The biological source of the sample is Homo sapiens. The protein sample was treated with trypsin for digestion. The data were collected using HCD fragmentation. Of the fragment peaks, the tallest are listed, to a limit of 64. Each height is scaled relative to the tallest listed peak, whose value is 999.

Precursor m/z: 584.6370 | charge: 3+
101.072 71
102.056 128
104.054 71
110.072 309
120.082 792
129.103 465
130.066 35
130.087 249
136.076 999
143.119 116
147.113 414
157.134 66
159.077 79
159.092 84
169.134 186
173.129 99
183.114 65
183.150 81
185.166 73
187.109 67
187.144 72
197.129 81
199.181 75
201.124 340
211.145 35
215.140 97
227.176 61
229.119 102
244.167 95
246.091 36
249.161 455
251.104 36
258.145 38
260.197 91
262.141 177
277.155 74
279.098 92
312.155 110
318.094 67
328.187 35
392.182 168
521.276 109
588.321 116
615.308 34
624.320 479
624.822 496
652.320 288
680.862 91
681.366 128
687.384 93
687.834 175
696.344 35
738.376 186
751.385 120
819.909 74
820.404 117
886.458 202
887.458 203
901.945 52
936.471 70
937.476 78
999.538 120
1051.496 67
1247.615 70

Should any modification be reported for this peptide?
No reportable modification.

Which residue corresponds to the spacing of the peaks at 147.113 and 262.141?
The spacing of 115.028 matches aspartate (D), whose residue mass is 115.027.

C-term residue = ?
Lysine (K).

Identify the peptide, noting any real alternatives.
LYDLPVDERFLEDK
How sure: confident, 99%

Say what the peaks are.
Imm-E = 102.056, Imm-F = 120.082, y1-H2O = 129.103, y1-NH3 = 130.087, Imm-Y = 136.076, y1 = 147.113, internal-PV-CO = 169.134, internal-LP-CO = 183.150, internal-PV = 197.129, internal-DL-CO = 201.124, internal-LP = 211.145, internal-DL = 229.119, a2 = 249.161, internal-YD-CO = 251.104, y2 = 262.141, b2 = 277.155, internal-YD = 279.098, internal-PVD = 312.155, b3 = 392.182, y10-H2O^2 = 615.308, y10^2 = 624.320, b10^2 = 624.822, y11^2 = 680.862, b11^2 = 681.366, y12^2 = 738.376, y13^2 = 819.909, y13^2 13C = 820.404

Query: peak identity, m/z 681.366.
The ion b11^2 accounts for m/z 681.366: the first 11 residues (LYDLPVDERFL), charge 2+.

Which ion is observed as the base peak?
m/z 136.076 is Imm-Y: the immonium ion of tyrosine.